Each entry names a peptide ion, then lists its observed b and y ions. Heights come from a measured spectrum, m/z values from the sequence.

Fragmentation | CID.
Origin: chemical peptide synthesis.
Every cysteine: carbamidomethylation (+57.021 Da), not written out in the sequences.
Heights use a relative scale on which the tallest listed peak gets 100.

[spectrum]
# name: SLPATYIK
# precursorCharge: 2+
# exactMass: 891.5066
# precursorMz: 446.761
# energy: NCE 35
peak_mz;int;Annotation
346.70;100;y6^2
692.40;50;y6
201.12;15;b2
633.32;4;b6
746.41;1;b7
524.31;1;y4
595.34;1;y5
369.21;1;b4
423.26;1;y3
298.18;1;b3
260.20;1;y2
147.11;1;y1
403.24;1;y7^2
470.26;1;b5
262.66;1;y4^2

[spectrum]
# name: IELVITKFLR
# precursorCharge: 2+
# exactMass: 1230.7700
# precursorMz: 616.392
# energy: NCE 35
peak_mz;int;Annotation
495.33;100;y8^2
777.50;85;y6
664.41;53;y5
876.57;33;y7
243.13;33;b2
356.22;30;b3
989.65;26;y8
559.85;26;y9^2
435.27;21;y3
455.29;19;b4
563.37;18;y4
438.79;14;y7^2
389.25;9;y6^2
568.37;6;b5
1057.67;4;b9
669.42;3;b6
288.20;3;y2
944.58;2;b8
797.51;2;b7
1118.69;2;y9
529.34;1;b9^2
332.71;1;y5^2
175.12;1;y1
399.26;1;b7^2
472.79;1;b8^2

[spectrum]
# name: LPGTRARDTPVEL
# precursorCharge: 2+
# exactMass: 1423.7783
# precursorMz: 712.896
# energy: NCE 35
peak_mz;int;Annotation
656.35;100;y12^2
867.48;64;b8
558.31;62;y5
434.24;39;b8^2
647.35;38;b12^2
607.83;12;y11^2
582.83;12;b11^2
484.77;6;b9^2
457.27;6;y4
900.48;6;y8
525.31;5;b5
752.45;5;b7
673.34;4;y6
596.35;4;b6
579.32;3;y10^2
376.73;2;b7^2
360.21;2;y3
369.21;2;b4
829.44;1;y7
528.79;1;y9^2
968.53;1;b9
261.14;1;y2
533.29;1;b10^2
1214.65;1;y11
268.17;1;b3
1164.65;1;b11
211.14;1;b2
415.22;1;y7^2
1065.58;1;b10
1056.58;1;y9
1311.70;1;y12
1157.63;1;y10
1293.69;1;b12

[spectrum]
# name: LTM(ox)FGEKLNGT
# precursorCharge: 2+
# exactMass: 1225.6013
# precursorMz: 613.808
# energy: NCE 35
peak_mz;int;Annotation
554.28;100;b10^2
865.44;57;y8
506.74;53;y9^2
718.37;49;y7
525.77;41;b9^2
936.49;34;b8
557.27;34;y10^2
509.24;22;b4
1012.48;21;y9
695.31;20;b6
532.31;19;y5
1050.53;15;b9
362.17;13;b3
823.40;12;b7
661.35;10;y6
566.26;9;b5
215.14;7;b2
1107.55;6;b10
412.20;4;b7^2
468.75;4;b8^2
291.13;3;y3
1113.52;2;y10
404.21;2;y4
433.22;1;y8^2
331.18;1;y6^2
177.09;1;y2